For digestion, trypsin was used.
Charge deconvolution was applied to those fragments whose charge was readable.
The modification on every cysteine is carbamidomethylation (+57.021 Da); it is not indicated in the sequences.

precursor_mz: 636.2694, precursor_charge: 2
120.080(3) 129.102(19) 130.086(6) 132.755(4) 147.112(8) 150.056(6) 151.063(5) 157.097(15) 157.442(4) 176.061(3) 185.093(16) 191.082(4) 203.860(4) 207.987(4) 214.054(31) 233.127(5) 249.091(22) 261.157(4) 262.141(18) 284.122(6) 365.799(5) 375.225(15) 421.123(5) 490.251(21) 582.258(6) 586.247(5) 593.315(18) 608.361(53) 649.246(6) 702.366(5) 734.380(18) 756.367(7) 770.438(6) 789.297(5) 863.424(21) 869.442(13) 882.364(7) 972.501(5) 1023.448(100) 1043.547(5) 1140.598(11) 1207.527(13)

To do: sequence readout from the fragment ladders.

The precursor is at m/z 636.2694, its charge is 2+, and its neutral mass is 1270.524 Da.

Starting from water plus a proton (19.018), the y series reads from the C-terminus:
y1 147.112: +128.094 = K
y2 262.141: +115.029 = D
y3 375.225: +113.084 = L/I
y4 490.251: +115.026 = D
y6 734.380: +244.129 = a gap that may be F + P, or L/I + M (this step gives no order)
y7 863.424: +129.044 = E
y8 1023.448: +160.024 = C(+57.02)
End of the y ladder to MH+: 248.08 = a gap that may be M(+15.99) + T (this step gives no order)

These steps get as far as [gap 248.08]CE[gap 244.129]DLDK, leaving the gaps open. Mass does not tell L from I, so L stands for either.

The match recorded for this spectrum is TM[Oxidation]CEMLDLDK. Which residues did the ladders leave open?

Gap 248.08 -> TM[Oxidation] (248.083)
Gap 244.129 -> ML (244.125)
The whole peptide comes to 1270.524 Da, against 1270.524 measured.

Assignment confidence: firm
Fragment assignments:
ion	m/z
y8	1023.45
b2	249.09
y7	863.42
y4	490.25
y1-18	129.10
y2	262.14
y6	734.38
b2-64	185.09
y3	375.23
y1	147.11
y1-17	130.09
int. CEM	421.12